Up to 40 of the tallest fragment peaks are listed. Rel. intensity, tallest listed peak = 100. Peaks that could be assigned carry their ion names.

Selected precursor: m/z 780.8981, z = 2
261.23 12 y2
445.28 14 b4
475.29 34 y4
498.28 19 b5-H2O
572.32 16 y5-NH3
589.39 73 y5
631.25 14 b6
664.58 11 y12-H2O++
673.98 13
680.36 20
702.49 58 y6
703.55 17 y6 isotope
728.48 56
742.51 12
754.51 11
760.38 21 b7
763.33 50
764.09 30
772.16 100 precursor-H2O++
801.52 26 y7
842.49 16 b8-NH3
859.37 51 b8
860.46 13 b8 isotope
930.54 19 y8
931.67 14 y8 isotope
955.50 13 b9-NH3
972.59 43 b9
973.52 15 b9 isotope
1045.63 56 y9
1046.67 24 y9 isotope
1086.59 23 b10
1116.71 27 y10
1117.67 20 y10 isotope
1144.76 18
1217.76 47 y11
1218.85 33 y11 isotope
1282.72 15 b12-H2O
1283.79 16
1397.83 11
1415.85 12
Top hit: [Carbamidomethyl]-TGQTADEVLNTLNK
Estimated confidence: 70%
Other contenders: -
Neutral mass: 1559.782 Da

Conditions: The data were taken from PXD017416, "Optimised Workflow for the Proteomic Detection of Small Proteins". Biological source: Bacillus subtilis subsp. subtilis str. 168. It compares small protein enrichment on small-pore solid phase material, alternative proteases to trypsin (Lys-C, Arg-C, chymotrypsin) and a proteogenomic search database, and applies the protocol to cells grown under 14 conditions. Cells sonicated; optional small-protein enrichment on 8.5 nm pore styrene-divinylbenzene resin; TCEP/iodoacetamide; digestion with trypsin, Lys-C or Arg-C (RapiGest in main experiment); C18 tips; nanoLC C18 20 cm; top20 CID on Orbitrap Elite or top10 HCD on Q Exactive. Experimental condition: strain: 168 trp+; material: cells; extract: trypsin digest; method: LTQ Orbitrap Elite, CID. The digesting enzyme was trypsin. The peptide ions were fragmented by CID. The fragment scans are low resolution (about ±0.5 m/z).